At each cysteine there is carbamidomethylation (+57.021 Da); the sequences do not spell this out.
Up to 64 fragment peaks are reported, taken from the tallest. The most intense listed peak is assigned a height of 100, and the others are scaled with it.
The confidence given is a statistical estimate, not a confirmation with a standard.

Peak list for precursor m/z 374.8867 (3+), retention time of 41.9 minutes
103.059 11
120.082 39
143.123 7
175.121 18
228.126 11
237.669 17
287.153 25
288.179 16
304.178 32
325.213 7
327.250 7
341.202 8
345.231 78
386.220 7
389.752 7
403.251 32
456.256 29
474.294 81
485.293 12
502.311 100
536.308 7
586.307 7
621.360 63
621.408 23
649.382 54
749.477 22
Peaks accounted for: 175.121 = y1 +R, 345.231 = y3 +GL, 304.178 = b2 +FR, 403.251 = b3 +V, 502.311 = b4 +V, 649.382 = b5 +F, 456.256 = y4-H2O, 287.153 = b2-NH3, 386.220 = b3-NH3, 485.293 = b4-NH3, 120.082 = immonium F
Interpretation: FRVVFEGLR (prob. 99%)
Formula: C53H83N15O12 | Theoretical neutral mass: 1121.6346 Da | Backbone bonds with an ion: 6 of 8 | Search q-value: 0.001 | Source protein: Meprin A subunit beta (Mep1b, Q61847) | Location: 399-407 | Species: Mus musculus

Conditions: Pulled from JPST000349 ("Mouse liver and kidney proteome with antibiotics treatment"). Sample organism: Mus musculus. Conditions of this sample: material: kidney. Proteolysis: trypsin. Recorded on TripleTOF 5600.